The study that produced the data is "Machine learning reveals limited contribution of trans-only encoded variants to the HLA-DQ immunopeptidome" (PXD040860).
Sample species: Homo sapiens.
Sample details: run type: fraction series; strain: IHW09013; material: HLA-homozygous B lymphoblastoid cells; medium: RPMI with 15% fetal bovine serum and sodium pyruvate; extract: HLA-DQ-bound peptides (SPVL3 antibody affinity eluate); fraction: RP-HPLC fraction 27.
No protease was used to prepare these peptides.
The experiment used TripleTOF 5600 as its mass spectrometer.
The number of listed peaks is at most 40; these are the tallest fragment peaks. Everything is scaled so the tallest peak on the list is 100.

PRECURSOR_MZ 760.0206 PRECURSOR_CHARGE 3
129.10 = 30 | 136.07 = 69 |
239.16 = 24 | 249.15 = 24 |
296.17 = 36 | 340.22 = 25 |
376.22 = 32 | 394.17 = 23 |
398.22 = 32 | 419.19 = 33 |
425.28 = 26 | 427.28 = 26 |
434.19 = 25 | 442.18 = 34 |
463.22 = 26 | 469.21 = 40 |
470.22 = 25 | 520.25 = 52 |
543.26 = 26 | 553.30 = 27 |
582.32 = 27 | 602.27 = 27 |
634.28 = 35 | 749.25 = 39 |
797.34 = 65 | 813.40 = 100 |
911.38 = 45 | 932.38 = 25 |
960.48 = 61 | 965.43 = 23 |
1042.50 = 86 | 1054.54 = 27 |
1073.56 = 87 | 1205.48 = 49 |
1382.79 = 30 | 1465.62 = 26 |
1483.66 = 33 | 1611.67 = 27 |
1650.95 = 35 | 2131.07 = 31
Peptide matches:
1) DFEKNYNMYIFPVHWQF - 0.90
PTMs: none
Molecular formula: C111H144N24O27S
Intensity explained: 39%
Backbone bonds with an ion: 6 of 16
From protein: SPARC (SPARC, P09486)
Protein positions: 219-235
Taxon: Homo sapiens
Measured neutral mass: 2277.040 Da
Fragment annotation:
| m/z | ion |
|---|---|
| 136.07 | immonium Y |
| 520.25 | int(KNYN) |
| 634.28 | b5 |
| 797.34 | b6 |
| 813.40 | y6 |
| 911.38 | b7 |
| 960.48 | y7 |
| 1073.56 | y8 |
| 1205.48 | b9 |
| 1465.62 | b11 |